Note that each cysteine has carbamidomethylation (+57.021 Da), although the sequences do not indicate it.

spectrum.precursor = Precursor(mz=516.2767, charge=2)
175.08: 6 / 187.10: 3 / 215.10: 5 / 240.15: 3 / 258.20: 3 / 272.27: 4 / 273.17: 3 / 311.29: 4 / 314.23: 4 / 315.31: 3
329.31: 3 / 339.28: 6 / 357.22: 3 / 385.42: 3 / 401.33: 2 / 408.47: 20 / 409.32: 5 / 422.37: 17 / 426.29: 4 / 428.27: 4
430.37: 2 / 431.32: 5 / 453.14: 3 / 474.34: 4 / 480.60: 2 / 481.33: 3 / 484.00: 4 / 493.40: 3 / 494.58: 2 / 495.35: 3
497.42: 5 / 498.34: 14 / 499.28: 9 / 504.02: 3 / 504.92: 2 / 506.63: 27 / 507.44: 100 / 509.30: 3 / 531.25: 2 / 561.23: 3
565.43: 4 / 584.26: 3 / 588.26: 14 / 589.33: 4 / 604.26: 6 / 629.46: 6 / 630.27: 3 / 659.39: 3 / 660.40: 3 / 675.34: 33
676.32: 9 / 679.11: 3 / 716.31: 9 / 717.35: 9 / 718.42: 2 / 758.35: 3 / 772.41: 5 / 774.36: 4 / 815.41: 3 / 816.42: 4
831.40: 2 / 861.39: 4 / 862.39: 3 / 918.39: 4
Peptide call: IGSVSGEQVR
Est. probability: 0.99
PTMs: none
Elemental formula: C42H74N14O16
Monoisotopic mass: 1030.5407 Da
Share of listed intensity explained: 50%
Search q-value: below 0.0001
Observed mass: 1030.539 Da
Order not shown by the fragments: E7-Q8
Explained peaks: 175.08 y1; 531.25 y4; 588.26 y5; 675.34 y6; 774.36 y7; 861.39 y8; 918.39 y9; 258.20 b3; 357.22 b4; 758.35 b8; 422.37 y8-H2O++; 240.15 b3-H2O; 339.28 b4-H2O; 426.29 b5-H2O; 507.44 prec-H2O++; 589.33 y5 isotope; 676.32 y6 isotope; 862.39 y8 isotope

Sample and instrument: Species of origin: Magallana gigas. Protease: trypsin. Fragment tolerance: 0.5 m/z.